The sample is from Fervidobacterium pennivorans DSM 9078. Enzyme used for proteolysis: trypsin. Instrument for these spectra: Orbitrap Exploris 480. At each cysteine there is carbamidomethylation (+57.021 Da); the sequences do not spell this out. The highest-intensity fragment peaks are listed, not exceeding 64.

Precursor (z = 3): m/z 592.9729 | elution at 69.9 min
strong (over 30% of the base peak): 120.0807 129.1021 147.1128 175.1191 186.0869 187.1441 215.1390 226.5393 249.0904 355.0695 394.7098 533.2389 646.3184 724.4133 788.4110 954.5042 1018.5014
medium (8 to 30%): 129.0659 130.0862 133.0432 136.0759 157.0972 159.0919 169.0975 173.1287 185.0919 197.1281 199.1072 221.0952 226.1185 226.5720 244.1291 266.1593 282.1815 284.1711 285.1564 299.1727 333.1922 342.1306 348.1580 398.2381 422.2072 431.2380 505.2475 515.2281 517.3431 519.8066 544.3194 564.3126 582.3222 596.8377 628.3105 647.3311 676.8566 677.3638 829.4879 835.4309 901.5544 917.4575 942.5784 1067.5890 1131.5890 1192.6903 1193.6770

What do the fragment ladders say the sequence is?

The uncharged mass of the precursor at m/z 592.9729 (3+) is 1775.897 Da.

Start at 19.018 (water plus a proton) and follow the y series from the C-terminus:
y1 147.1128: +128.0950 = K
y2 284.1711: +137.0583 = H
y3 431.2380: +147.0669 = F
y4 544.3194: +113.0814 = L/I
y6 788.4110: +244.0916 = a gap that could be M(+15.99) + P
y7 917.4575: +129.0465 = E
y8 1018.5014: +101.0439 = T
y9 1131.5890: +113.0876 = L/I
Taking the last y ion from MH+ leaves 645.32 = a stretch that the mass alone does not identify

b series, read from the N-terminus, beginning at a proton (1.007):
b2 249.0904: +248.0831 = a gap that could be M(+15.99) + T
b3 348.1580: +99.0676 = V
b5 533.2389: +185.0809 = a gap that could be A + N, or G + Q
b6 646.3184: +113.0795 = L/I

Putting the steps together: <248.0831>V<185.0809>LLTE<244.0916>LFHK. This is not a full sequence. Leu and Ile weigh the same, so both are written L.

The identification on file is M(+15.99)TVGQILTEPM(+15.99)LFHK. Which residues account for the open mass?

248.0831 Da is M(+15.99)T, whose residues add up to 248.083.
185.0809 Da is GQ, whose residues add up to 185.080.
244.0916 Da is PM(+15.99), whose residues add up to 244.088.
Whole peptide: calculated 1775.895 Da, measured 1775.897.

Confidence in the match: near certain, 99%
Marked peaks:
y1 +K: 147.1128
y2 +H: 284.1711
y3 +F: 431.2380
y4 +L: 544.3194
y6 +PM(+15.99): 788.4110
y6^2: 394.7098
y7 +E: 917.4575
y8 +T: 1018.5014
y9 +L: 1131.5890
b2 +M(+15.99)T: 249.0904
b3 +V: 348.1580
b5 +GQ: 533.2389
b6 +I: 646.3184
y1-H2O: 129.1021
y1-NH3: 130.0862
y2-H2O: 266.1593
y6-CH4SO: 724.4133
y8-CH4SO: 954.5042
y9-CH4SO: 1067.5890
b2-CH4SO: 185.0919
b5-H2O: 515.2281
b6-CH4SO: 582.3222
b6-H2O: 628.3105
a2: 221.0952
internal VGQ: 285.1564
internal GQI: 299.1727
internal VGQI: 398.2381
internal PM(+15.99)LF: 505.2475
imm(F): 120.0807